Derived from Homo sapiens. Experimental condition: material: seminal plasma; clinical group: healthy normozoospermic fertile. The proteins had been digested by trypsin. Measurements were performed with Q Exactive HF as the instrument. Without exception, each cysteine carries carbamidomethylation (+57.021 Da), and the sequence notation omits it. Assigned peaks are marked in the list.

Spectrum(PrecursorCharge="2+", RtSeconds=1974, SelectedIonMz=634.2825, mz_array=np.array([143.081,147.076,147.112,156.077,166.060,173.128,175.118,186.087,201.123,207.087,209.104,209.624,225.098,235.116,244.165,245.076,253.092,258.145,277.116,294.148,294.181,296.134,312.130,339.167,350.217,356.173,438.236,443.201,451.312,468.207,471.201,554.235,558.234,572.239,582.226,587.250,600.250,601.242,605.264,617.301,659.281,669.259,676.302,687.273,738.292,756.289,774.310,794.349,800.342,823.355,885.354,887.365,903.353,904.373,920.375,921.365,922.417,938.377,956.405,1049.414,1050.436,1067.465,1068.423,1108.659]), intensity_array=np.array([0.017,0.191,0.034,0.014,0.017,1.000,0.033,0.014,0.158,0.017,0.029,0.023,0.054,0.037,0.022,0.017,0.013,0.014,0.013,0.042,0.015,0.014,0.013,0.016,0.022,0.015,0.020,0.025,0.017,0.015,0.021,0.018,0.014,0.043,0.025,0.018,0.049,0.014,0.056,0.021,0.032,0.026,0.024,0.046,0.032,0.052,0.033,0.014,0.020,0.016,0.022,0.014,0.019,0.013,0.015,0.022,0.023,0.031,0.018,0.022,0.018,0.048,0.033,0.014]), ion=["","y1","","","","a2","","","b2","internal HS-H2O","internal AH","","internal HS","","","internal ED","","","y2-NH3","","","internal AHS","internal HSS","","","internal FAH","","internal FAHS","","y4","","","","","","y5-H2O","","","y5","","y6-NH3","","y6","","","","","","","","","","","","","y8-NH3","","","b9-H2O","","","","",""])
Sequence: SIEDFAHSSFQ (almost certain)
Modified residues: none
Formula: C56H78N14O20
Calculated monoisotopic mass: 1266.5517 Da
Mass error: -1.0 ppm
Cleavages seen: 5 of 10
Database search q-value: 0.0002
Cleavage: one end was not made by the enzyme
Order not fixed by the main ion series: S1-I2, E3-F5, S8-F10